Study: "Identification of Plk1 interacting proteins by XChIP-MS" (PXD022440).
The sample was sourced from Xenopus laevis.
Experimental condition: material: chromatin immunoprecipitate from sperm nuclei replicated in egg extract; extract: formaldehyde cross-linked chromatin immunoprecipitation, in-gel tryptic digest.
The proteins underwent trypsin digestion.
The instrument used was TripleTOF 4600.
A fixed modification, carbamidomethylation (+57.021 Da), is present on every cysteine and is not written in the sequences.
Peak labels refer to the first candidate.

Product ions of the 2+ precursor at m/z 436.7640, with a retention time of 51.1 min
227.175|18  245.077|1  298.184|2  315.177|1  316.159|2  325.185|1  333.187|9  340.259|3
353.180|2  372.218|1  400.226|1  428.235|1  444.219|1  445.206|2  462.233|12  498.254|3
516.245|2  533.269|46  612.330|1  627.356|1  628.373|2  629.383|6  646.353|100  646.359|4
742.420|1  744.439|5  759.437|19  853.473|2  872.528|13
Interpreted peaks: 333.187 -> y3 +GTR, 462.233 -> y4 +E, 533.269 -> y5 +A, 646.353 -> y6 +I, 759.437 -> y7 +L, 227.175 -> b2 +IL, 340.259 -> b3 +I, 315.177 -> y3-H2O, 316.159 -> y3-NH3, 444.219 -> y4-H2O, 445.206 -> y4-NH3, 516.245 -> y5-NH3, 742.420 -> y7-NH3
Proposed peptide: ILIAEGTR - 0.99
Elemental formula: C38H69N11O12 | Calculated monoisotopic mass: 871.5127 Da | Matched intensity: 83% | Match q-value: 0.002